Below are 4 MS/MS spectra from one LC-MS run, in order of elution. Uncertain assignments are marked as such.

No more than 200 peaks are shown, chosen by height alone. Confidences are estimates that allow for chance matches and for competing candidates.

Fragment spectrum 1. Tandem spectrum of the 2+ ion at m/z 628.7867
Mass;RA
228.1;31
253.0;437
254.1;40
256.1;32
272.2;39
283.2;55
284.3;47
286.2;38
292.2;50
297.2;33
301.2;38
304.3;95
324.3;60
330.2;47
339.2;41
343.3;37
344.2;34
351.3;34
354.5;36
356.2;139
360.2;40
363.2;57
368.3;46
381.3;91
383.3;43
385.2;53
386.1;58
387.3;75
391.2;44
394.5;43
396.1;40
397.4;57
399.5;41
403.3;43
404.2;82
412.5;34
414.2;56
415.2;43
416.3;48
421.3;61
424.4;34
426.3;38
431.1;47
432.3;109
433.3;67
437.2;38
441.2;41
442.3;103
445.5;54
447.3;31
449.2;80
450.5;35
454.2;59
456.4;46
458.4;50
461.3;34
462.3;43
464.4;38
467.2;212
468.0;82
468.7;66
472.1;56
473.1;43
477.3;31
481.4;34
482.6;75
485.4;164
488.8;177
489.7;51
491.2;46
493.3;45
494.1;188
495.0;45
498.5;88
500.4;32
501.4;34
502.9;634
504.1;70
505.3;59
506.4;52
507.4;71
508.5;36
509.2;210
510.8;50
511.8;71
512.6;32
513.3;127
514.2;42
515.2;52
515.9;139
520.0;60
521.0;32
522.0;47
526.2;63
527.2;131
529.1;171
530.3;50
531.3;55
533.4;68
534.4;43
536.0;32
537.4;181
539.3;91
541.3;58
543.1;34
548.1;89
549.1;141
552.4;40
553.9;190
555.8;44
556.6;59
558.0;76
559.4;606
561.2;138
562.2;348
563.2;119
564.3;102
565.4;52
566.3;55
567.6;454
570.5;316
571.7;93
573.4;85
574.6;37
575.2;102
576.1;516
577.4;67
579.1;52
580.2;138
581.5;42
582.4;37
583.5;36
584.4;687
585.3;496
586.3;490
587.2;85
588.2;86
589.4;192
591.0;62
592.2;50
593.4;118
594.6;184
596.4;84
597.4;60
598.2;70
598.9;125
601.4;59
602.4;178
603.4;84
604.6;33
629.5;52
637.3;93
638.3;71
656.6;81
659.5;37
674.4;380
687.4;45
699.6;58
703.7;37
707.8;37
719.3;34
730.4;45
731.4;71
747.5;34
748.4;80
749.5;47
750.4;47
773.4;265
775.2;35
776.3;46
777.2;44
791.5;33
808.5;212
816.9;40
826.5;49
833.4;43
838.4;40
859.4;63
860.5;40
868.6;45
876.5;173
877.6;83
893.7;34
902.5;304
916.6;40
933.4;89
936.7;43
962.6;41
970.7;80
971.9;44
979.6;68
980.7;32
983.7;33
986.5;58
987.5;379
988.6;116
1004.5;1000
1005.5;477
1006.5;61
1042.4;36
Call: NGGGYK(carb)QQGAYA
Probability: 90%
Share of listed intensity explained: 24% | Measured neutral mass: 1255.559 Da
Marked peaks:
m/z 253.0: y2 +YA
m/z 324.3: y3 +A
m/z 381.3: y4 +G
m/z 509.2: y5 +Q
m/z 637.3: y6 +Q
m/z 808.5: y7 +K(carb)
m/z 286.2: b4
m/z 449.2: b5 +Y
m/z 748.4: b7 +K(carb)Q
m/z 876.5: b8 +Q
m/z 933.4: b9 +G
m/z 1004.5: b10 +A
m/z 502.9: b10^2
m/z 584.4: b11^2 +Y
m/z 432.3: b5-NH3
m/z 602.4: b6-H2O
m/z 603.4: b6-H2O iso1
m/z 749.5: b7 iso1
m/z 877.6: b8 iso1
m/z 1005.5: b10 iso1

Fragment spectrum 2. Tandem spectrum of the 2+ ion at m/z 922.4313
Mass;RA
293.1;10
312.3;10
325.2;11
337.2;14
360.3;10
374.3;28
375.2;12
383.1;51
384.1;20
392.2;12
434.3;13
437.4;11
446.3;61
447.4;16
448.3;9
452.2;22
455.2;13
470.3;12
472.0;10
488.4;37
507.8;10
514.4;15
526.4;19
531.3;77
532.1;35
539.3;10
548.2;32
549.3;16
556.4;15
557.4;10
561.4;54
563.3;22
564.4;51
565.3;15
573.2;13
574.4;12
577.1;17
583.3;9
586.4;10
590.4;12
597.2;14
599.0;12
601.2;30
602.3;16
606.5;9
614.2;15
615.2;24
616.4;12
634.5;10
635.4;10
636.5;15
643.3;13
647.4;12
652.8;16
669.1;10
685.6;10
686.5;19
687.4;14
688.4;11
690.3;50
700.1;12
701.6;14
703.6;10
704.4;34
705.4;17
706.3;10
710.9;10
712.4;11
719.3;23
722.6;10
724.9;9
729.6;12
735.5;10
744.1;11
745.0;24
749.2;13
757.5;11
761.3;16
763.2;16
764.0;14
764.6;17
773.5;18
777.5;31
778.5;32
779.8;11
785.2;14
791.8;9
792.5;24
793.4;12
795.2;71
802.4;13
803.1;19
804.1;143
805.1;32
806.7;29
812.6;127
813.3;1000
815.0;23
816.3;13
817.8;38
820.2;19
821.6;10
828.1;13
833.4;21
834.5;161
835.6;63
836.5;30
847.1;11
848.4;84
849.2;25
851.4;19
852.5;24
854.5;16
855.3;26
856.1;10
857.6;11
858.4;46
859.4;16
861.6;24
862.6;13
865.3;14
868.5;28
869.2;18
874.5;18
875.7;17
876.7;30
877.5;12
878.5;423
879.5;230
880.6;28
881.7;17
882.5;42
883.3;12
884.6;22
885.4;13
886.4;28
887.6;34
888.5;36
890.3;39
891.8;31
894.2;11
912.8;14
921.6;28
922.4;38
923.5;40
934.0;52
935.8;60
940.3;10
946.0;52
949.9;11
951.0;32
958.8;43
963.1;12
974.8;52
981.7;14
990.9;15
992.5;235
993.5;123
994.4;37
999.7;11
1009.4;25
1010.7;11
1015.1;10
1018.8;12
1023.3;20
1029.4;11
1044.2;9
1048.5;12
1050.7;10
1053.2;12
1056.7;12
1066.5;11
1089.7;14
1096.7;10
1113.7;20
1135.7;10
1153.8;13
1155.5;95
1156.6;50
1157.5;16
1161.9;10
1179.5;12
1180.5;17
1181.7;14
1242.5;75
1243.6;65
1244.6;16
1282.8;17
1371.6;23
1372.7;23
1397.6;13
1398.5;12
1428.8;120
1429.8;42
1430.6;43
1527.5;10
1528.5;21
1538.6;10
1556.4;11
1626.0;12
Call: FAPVGESYASGSEDGTIR selected as M+1
Probability: 99%
Share of listed intensity explained: 39% | Measured neutral mass: 1842.848 Da (M+1 peak)
Marked peaks:
m/z 446.3: y4
m/z 561.4: y5 +D
m/z 690.3: y6 +E
m/z 777.5: y7 +S
m/z 834.5: y8 +G
m/z 992.5: y10 +AS
m/z 1155.5: y11 +Y
m/z 1242.5: y12 +S
m/z 1371.6: y13 +E
m/z 1428.8: y14 +G
m/z 813.3: y16^2 +PV
m/z 848.4: y17^2 +A
m/z 601.2: b6
m/z 1009.4: b10
m/z 804.1: y16-H2O^2
m/z 833.4: b8-H2O
m/z 447.4: y4 iso1
m/z 835.6: y8 iso1
m/z 993.5: y10 iso1
m/z 1156.6: y11 iso1
m/z 1243.6: y12 iso1
m/z 1372.7: y13 iso1
m/z 1429.8: y14 iso1

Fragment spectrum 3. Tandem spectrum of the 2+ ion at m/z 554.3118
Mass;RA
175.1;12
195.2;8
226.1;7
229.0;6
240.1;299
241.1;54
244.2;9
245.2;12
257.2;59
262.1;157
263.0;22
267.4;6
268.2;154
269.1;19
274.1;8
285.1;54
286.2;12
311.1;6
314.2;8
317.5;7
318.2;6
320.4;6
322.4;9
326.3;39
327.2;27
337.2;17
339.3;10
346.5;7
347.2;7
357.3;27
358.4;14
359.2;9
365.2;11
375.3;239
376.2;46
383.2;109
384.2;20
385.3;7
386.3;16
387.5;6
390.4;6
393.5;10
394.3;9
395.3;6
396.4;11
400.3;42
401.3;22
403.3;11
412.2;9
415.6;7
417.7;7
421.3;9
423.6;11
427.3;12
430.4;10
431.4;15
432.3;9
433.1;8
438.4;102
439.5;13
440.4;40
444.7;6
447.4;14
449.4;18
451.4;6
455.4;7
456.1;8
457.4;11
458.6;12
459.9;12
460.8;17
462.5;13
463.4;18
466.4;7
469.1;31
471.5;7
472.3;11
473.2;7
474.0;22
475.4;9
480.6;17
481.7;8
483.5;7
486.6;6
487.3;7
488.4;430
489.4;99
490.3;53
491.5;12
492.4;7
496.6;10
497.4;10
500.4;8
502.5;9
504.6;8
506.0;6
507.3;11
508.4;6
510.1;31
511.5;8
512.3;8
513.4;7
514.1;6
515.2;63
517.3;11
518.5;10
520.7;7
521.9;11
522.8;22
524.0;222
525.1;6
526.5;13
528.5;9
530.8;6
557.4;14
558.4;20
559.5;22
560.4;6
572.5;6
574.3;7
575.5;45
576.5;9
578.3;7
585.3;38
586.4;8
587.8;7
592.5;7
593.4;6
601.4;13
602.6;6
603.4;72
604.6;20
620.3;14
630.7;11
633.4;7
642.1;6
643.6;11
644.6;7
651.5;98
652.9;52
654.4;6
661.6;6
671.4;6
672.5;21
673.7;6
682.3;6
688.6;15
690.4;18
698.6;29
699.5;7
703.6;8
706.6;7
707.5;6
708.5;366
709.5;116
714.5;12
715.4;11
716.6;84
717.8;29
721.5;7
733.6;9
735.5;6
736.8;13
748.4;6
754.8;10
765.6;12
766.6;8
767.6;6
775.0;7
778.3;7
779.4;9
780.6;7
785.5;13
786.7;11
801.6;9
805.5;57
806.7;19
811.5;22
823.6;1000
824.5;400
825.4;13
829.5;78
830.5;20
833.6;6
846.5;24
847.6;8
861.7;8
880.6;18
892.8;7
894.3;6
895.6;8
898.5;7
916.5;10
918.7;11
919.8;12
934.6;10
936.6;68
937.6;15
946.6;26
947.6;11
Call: K(carb)LDGYLLSR
Probability: 80%
Runners-up: (carb)-KLDGYLLSR (5%)
Measured neutral mass: 1106.609 Da
Marked peaks for the first candidate:
m/z 262.1: y2 +SR
m/z 375.3: y3 +L
m/z 488.4: y4 +L
m/z 651.5: y5 +Y
m/z 326.3: y5^2
m/z 708.5: y6 +G
m/z 823.6: y7 +D
m/z 936.6: y8 +L
m/z 469.1: y8^2
m/z 285.1: b2 +K(carb)L
m/z 400.3: b3 +D
m/z 846.5: b7
m/z 357.3: y3-H2O
m/z 805.5: y7-H2O
m/z 268.2: b2-NH3
m/z 383.2: b3-NH3
m/z 440.4: b4-NH3
m/z 603.4: b5-NH3
m/z 716.6: b6-NH3
m/z 829.5: b7-NH3
m/z 257.2: a2
m/z 376.2: y3 iso1
m/z 384.2: b3-NH3 iso1
m/z 489.4: y4 iso1
m/z 709.5: y6 iso1
m/z 717.8: b6-NH3 iso1
m/z 806.7: y7-H2O iso1
m/z 824.5: y7 iso1
m/z 830.5: b7-NH3 iso1
m/z 847.6: b7 iso1
m/z 937.6: y8 iso1

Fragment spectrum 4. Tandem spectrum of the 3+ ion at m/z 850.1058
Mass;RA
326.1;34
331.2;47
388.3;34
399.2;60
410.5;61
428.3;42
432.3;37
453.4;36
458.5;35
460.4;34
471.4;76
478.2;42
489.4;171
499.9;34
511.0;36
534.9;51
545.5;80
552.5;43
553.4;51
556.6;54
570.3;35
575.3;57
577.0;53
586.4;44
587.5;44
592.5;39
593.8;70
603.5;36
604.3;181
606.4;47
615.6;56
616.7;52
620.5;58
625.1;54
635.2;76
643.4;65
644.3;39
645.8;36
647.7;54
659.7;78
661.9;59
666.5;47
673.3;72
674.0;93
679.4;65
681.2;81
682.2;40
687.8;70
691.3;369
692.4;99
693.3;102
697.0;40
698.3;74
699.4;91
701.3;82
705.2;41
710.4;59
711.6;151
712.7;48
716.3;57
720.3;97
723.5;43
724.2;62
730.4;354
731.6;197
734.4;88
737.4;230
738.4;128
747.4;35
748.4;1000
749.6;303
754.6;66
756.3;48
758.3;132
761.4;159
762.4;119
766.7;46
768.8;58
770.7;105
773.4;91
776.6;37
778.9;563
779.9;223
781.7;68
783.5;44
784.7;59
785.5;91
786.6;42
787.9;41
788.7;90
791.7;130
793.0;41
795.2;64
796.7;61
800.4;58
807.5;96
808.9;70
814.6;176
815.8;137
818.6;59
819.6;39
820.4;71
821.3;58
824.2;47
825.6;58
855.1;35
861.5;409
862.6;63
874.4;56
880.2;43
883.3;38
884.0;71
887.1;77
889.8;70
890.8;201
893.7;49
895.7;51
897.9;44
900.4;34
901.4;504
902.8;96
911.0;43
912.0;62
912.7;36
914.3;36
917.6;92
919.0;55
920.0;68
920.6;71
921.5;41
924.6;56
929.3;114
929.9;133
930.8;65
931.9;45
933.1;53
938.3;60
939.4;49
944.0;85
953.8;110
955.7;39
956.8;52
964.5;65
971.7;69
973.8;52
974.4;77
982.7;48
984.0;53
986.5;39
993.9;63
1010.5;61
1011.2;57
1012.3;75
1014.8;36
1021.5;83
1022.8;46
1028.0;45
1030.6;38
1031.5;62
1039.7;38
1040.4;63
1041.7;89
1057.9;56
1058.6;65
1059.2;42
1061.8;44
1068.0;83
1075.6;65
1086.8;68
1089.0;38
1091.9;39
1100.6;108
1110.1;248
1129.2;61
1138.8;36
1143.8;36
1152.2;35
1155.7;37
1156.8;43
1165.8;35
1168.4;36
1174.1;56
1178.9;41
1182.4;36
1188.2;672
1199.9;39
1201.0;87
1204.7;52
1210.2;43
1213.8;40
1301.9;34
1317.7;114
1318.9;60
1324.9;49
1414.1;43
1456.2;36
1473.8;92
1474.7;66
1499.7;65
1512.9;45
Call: TGSIWK(carb)GGTDSAIGVTLLGSDGTGVR
Probability: 60%
Runners-up: (carb)-TGSIWKGGTDSAIGVTLLGSDGTGVR (10%); something else (30%)
Measured neutral mass: 2547.296 Da
Marked peaks for the first candidate:
m/z 432.3: y4
m/z 489.4: y5 +G
m/z 604.3: y6 +D
m/z 691.3: y7 +S
m/z 748.4: y8 +G
m/z 861.5: y9 +L
m/z 1075.6: y11 +TL
m/z 773.4: b7
m/z 1317.7: b13
m/z 1473.8: b15 +GV
m/z 737.4: b15^2
m/z 901.4: b18^2 +TLL
m/z 929.9: b19^2 +G
m/z 730.4: y8-H2O
m/z 778.9: b16-H2O^2
m/z 1100.6: b23-H2O^2
m/z 699.4: b6-NH3 or y15-H2O^2
m/z 692.4: y7 iso1
m/z 731.6: y8-H2O iso1
m/z 749.6: y8 iso1
m/z 862.6: y9 iso1
m/z 1474.7: b15 iso1

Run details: The study's record names Triticum aestivum and [Pennisetum] glaucum subsp. monodii. Experimental condition: extract: total protein, SDS-PAGE pre-fractionated, in-gel tryptic digest. The sample was digested using trypsin. Acquisition details: instrument LTQ Orbitrap Elite, fragmentation CID. The fragment scans are low resolution (about ±0.5 m/z).